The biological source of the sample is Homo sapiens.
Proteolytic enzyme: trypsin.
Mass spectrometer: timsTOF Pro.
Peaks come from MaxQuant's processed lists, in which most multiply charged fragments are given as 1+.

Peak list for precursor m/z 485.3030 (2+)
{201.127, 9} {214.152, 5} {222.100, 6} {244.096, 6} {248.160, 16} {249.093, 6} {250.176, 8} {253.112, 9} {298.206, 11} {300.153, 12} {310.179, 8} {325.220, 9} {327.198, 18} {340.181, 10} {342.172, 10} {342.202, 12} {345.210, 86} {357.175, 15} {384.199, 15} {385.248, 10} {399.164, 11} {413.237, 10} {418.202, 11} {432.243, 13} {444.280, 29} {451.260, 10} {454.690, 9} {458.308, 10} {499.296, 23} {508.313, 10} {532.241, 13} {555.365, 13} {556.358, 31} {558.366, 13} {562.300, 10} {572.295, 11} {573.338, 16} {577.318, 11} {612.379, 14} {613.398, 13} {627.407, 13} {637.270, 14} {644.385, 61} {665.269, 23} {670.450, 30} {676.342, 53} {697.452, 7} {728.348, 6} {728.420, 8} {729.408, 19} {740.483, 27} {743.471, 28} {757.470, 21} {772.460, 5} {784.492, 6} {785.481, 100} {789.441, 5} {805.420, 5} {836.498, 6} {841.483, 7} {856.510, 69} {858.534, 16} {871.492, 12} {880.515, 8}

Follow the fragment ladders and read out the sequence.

Precursor (2+) at m/z 485.3030: neutral mass 968.591 Da.

y series read C-terminus first; origin at water plus a proton (19.018):
y2 248.160: +229.142 = possibly K + T (order not shown)
y3 345.210: +97.050 = P
y4 444.280: +99.070 = V
y6 670.450: +226.170 = possibly L/I + L/I
y7 785.481: +115.031 = D
y8 856.510: +71.029 = A
How far from the last y ion to MH+? 113.09 = L/I

Start at 1.007 (a proton) and follow the b series from the N-terminus:
b? 300.153: +299.146 = possibly L/I + W (order not shown)
b? 413.237: +113.084 = L/I

b 413.237 plus y 444.280 differs from the neutral mass plus two protons by 113.09 = L/I

So far the sequence reads LADLLVP(229.142 Da), with masses in place of the unread parts. L is written for L/I.

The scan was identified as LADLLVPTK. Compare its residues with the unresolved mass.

The gap of 229.142 is TK, calculated 229.143.
Calculated mass 968.591 Da; observed 968.591 Da.

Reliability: 0.99
Fragment annotation:
ion	m/z
y7	785.481
y3	345.210
y8	856.510
y6	670.450
y4	444.280
y3-H2O	327.198
y2	248.160
b3	300.153
internal DLL	342.202
b5-H2O	508.313
b4	413.237